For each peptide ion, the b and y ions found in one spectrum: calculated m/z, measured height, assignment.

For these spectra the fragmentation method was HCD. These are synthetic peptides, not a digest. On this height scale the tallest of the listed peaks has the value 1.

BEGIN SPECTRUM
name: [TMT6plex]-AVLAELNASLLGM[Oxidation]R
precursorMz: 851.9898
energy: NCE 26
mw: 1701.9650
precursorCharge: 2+
# Ion m/z  norm. int.  label
175.119  0.20  y1
301.207  0.70  b1
379.176  0.20  y3
400.276  1.00  b2
492.260  0.10  y4
513.360  0.80  b3
584.397  0.52  b4
605.344  0.05  y5
692.376  0.16  y6
713.440  0.68  b5
763.413  0.12  y7
826.524  0.39  b6
877.456  0.31  y8
940.567  0.21  b7
990.540  0.34  y9
1011.604  0.24  b8
1098.636  0.14  b9
1119.583  0.37  y10
1190.620  0.57  y11
1211.720  0.14  b10
1303.704  0.52  y12
1324.804  0.28  b11
1381.825  0.10  b12
1402.772  0.31  y13
1528.861  0.08  b13
END SPECTRUM

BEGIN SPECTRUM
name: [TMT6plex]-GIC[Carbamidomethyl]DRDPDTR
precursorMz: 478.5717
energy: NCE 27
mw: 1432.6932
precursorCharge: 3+
# Ion m/z  norm. int.  label
175.119  0.01  y1
276.167  0.51  y2
380.191  0.02  y6++
416.221  0.01  b5++
473.734  0.19  b6++
488.246  0.07  y4
579.774  1.00  b8++
630.298  0.01  b9++
675.333  0.02  b4
END SPECTRUM

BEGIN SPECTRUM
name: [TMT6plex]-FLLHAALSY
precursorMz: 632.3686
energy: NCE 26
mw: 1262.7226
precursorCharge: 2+
# Ion m/z  norm. int.  label
182.081  0.01  y1
269.113  0.06  y2
370.736  0.19  b4++
382.197  0.02  y3
406.255  0.39  b5++
441.774  1.00  b6++
490.323  0.02  b2
498.316  0.42  b7++
524.271  0.01  y5
541.832  0.27  b8++
603.407  0.11  b3
661.330  0.01  y6
740.466  0.08  b4
811.503  0.05  b5
882.540  0.04  b6
995.624  0.01  b7
END SPECTRUM

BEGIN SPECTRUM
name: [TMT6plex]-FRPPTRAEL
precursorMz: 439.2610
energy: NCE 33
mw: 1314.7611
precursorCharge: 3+
# Ion m/z  norm. int.  label
132.102  0.34  y1
261.145  0.01  y2
267.173  1.00  b2++
315.700  0.03  b3++
343.695  0.06  y6++
377.239  0.22  b1
392.222  0.35  y7++
414.750  0.09  b5++
492.801  0.02  b6++
528.319  0.02  b7++
533.340  0.13  b2
589.330  0.17  y5
686.383  0.45  y6
783.436  0.53  y7
END SPECTRUM

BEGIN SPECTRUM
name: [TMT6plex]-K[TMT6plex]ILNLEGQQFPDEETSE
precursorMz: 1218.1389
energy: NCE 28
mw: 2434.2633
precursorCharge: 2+
# Ion m/z  norm. int.  label
235.092  0.02  y2
336.140  0.02  y3
465.183  0.03  y4
587.428  0.11  b1
594.225  0.02  y5
677.927  0.07  b8++
700.512  0.09  b2
741.956  0.45  b9++
806.305  1.00  y7
813.596  0.12  b3
815.490  0.74  b10++
864.016  0.03  b11++
921.530  0.37  b12++
927.639  0.09  b4
953.373  0.28  y8
986.051  0.27  b13++
1040.723  0.12  b5
1050.573  0.37  b14++
1081.432  0.05  y9
1101.096  0.22  b15++
1144.612  0.12  b16++
1169.766  0.25  b6
1226.787  0.06  b7
1266.512  0.05  y11
1354.846  0.13  b8
1482.904  0.18  b9
1629.973  0.25  b10
END SPECTRUM

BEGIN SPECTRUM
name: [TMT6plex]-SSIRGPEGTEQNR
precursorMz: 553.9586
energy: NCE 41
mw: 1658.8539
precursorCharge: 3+
# Ion m/z  norm. int.  label
175.119  1.00  y1
289.162  0.10  y2
317.202  0.24  b1
337.213  0.40  b4++
365.724  0.18  b5++
404.234  0.67  b2
417.220  0.34  y3
478.772  0.37  b7++
507.283  0.22  b8++
517.318  0.47  b3
546.263  0.17  y4
557.806  0.30  b9++
622.328  0.58  b10++
628.821  0.11  y11++
647.311  0.16  y5
686.357  0.41  b11++
704.332  0.91  y6
743.378  0.37  b12++
833.375  0.29  y7
930.428  0.33  y8
987.449  0.71  y9
END SPECTRUM

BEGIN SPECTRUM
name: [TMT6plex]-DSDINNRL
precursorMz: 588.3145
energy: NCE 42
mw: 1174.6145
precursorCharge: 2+
# Ion m/z  norm. int.  label
132.102  0.02  y1
288.203  0.04  y2
345.197  0.17  b1
402.246  0.04  y3
432.229  0.07  b2
516.289  0.29  y4
522.767  0.08  b7++
547.256  1.00  b3
629.373  0.32  y5
660.340  0.19  b4
744.400  0.02  y6
774.383  0.16  b5
831.432  0.19  y7
888.426  0.08  b6
END SPECTRUM

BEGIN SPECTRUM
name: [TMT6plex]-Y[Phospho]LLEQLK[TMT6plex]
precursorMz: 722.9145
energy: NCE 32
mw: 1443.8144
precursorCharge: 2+
# Ion m/z  norm. int.  label
376.276  1.00  y1
473.200  0.50  b1
489.360  0.40  y2
586.284  0.29  b2
617.418  0.39  y3
699.368  0.29  b3
746.461  0.26  y4
828.411  0.25  b4
859.545  0.14  y5
956.469  0.17  b5
972.629  0.13  y6
1069.553  0.13  b6
END SPECTRUM

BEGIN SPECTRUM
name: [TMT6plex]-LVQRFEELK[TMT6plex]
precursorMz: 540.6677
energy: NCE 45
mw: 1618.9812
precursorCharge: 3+
# Ion m/z  norm. int.  label
245.184  0.01  y2++
343.254  1.00  b1
363.745  0.17  b4++
376.276  0.78  y1
437.279  0.02  b5++
442.323  0.97  b2
489.360  0.55  y2
501.800  0.17  b6++
525.811  0.03  y6++
566.322  0.20  b7++
570.381  0.39  b3
589.840  0.04  y7++
618.402  0.39  y3
622.864  0.04  b8++
639.374  0.10  y8++
747.445  0.29  y4
894.513  0.27  y5
1002.593  0.03  b6
1131.636  0.06  b7
1244.720  0.02  b8
1277.741  0.01  y8
END SPECTRUM

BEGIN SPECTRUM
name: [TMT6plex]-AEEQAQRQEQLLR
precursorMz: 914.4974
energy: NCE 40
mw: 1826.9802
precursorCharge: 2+
# Ion m/z  norm. int.  label
175.119  1.00  y1
288.203  0.12  y2
301.207  0.30  b1
401.287  0.09  y3
430.250  0.40  b2
521.778  0.09  b7++
529.346  0.33  y4
559.292  0.41  b3
635.355  0.15  y10++
650.328  0.22  b9++
658.388  0.11  y5
687.351  0.47  b4
699.876  0.14  y11++
714.357  0.39  b10++
758.388  0.30  b5
764.397  0.04  y12++
770.899  0.18  b11++
786.447  0.25  y6
827.442  0.16  b12++
886.447  0.33  b6
1042.548  0.09  b7
1170.606  0.04  b8
1269.702  0.04  y10
1299.649  0.12  b9
1427.708  0.05  b10
END SPECTRUM

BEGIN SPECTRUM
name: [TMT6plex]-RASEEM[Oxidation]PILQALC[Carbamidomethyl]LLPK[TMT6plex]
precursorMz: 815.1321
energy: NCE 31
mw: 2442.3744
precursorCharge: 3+
# Ion m/z  norm. int.  label
237.168  0.04  y2++
293.710  0.01  y3++
376.276  0.08  y1
401.716  0.01  b5++
473.328  1.00  y2
475.234  0.03  b6++
523.761  0.02  b7++
580.303  0.14  b8++
586.413  0.22  y3
636.845  0.12  b9++
673.383  0.01  b4
699.497  0.13  y4
700.874  0.24  b10++
736.392  0.33  b11++
792.935  0.19  b12++
802.426  0.02  b5
859.527  0.23  y5
872.950  0.25  b13++
929.492  0.20  b14++
949.461  0.04  b6
972.611  0.12  y6
986.034  0.16  b15++
1043.648  0.08  y7
1159.598  0.03  b8
1171.707  0.05  y8
1272.682  0.04  b9
1284.791  0.03  y9
1400.740  0.02  b10
1471.778  0.02  b11
1584.862  0.02  b12
END SPECTRUM

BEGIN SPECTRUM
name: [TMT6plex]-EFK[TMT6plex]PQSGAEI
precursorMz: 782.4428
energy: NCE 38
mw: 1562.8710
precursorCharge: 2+
# Ion m/z  norm. int.  label
132.102  0.06  y1
261.145  0.05  y2
332.182  0.01  y3
359.213  1.00  b1
476.235  0.05  y5
506.281  0.39  b2
544.829  0.69  b5++
588.345  0.43  b6++
604.294  0.01  y6
616.856  0.84  b7++
652.374  0.70  b8++
701.346  0.34  y7
716.895  0.77  b9++
863.539  0.27  b3
1058.604  0.09  y8
1088.651  0.04  b5
1175.682  0.02  b6
1205.673  0.08  y9
1232.704  0.02  b7
1303.741  0.02  b8
END SPECTRUM

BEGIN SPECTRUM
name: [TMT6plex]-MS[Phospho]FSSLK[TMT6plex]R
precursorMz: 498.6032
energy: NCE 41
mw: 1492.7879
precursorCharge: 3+
# Ion m/z  norm. int.  label
175.119  1.00  y1
266.692  0.06  y2++
323.234  0.07  y3++
361.211  0.28  b1
366.750  0.13  y4++
410.266  0.12  y5++
483.800  0.25  y6++
528.209  0.02  b2
732.493  0.03  y4
819.525  0.04  y5
END SPECTRUM